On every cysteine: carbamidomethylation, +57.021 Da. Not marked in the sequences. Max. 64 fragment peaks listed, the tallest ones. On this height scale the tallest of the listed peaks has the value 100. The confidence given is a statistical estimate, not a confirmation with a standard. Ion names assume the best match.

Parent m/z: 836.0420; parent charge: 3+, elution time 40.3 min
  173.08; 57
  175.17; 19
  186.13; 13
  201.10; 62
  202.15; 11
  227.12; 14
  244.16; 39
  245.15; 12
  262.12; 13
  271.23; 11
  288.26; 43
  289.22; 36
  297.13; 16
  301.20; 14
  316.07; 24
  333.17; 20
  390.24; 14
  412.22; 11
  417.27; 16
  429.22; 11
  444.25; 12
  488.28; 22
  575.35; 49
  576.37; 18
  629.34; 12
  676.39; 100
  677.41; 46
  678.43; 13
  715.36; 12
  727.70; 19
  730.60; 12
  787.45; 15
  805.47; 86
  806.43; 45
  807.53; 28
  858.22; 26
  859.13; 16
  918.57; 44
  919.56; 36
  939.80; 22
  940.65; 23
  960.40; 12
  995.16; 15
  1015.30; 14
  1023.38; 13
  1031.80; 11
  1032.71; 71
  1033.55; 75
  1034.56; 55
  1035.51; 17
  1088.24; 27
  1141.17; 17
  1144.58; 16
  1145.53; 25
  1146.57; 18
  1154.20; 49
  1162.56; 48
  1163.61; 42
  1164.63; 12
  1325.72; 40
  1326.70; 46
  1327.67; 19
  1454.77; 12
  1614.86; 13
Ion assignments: 175.17 = y1; 288.26 = y2; 417.27 = y3; 488.28 = y4; 575.35 = y5; 676.39 = y6; 805.47 = y7; 918.57 = y8; 1033.55 = y9; 1162.56 = y10; 1325.72 = y11; 727.70 = y12^2; 858.22 = y14^2; 939.80 = y15^2; 201.10 = b2; 316.07 = b3; 444.25 = b4; 629.34 = b6; 271.23 = y2-NH3; 787.45 = y7-H2O; 173.08 = a2; 1144.58 = y10-H2O or y19-H2O^2; 576.37 = y5 iso1; 677.41 = y6 iso1; 806.43 = y7 iso1; 1034.56 = y9 iso1; 1163.61 = y10 iso1
Sequences that fit:
1. AEDQGQYTCKYEDLETSAELR: 0.99
Modifications: only the fixed ones
Molecular formula: C104H160N28O42S
Monoisotopic mass: 2505.0966 Da
Error: +3.0 ppm
Explained intensity: 58%
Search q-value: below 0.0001
Protein match: Titin (TTN, Q8WZ42)
Protein's organism: Homo sapiens
Order not fixed by the main ion series: A1-E2, G5-Q6, T8-C9

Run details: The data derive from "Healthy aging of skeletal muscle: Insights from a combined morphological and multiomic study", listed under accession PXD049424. Biological source: Homo sapiens. Cryosections lysed in SDS buffer with sonication, reduced (TCEP), alkylated (IAA), S-Trap trypsin digestion; nano-LC C18 120 min gradient, DIA acquisition on Orbitrap with iRT standards; MaxQuant library-based LFQ. Recorded for this sample: material: skeletal muscle biopsy; clinical group: healthy (no neuromuscular disorder); extract: whole tissue protein lysate, tryptic digest. The enzyme used for digestion was trypsin. Measured on Orbitrap Fusion Lumos (HCD). The fragment scans are low resolution (about ±0.5 m/z).